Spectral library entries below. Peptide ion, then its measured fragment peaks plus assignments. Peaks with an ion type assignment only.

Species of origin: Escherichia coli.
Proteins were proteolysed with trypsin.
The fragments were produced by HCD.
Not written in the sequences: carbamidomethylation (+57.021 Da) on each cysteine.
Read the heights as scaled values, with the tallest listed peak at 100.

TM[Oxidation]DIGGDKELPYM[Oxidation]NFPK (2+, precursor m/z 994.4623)
129.103 (Intensität 30) [y1-H2O] | 147.113 (Intensität 16) [y1] | 185.092 (Intensität 7) [b2-CH4SO] | 226.155 (Intensität 20) [y2-H2O] | 244.165 (Intensität 100) [y2] | 249.090 (Intensität 26) [b2]
300.118 (Intensität 30) [b3-CH4SO] | 364.116 (Intensität 70) [b3] | 391.232 (Intensität 21) [y3] | 505.277 (Intensität 8) [y4] | 669.264 (Intensität 7) [internal-PYM[Oxidation]NF] | 848.432 (Intensität 53) [y7-CH4SO]
912.427 (Intensität 64) [y7] | 945.394 (Intensität 8) [b9-H2O] | 961.506 (Intensität 16) [y8-CH4SO] | 962.465 (Intensität 57) [precursor-CH4SO++] | 963.412 (Intensität 18) [b9] | 1012.487 (Intensität 28) [b10-CH4SO]
1025.499 (Intensität 20) [y8] | 1076.497 (Intensität 33) [b10] | 1282.632 (Intensität 8) [y10] | 1390.698 (Intensität 7) [y12-CH4SO] | 1447.713 (Intensität 25) [y13-CH4SO]
Estimated confidence: 0.99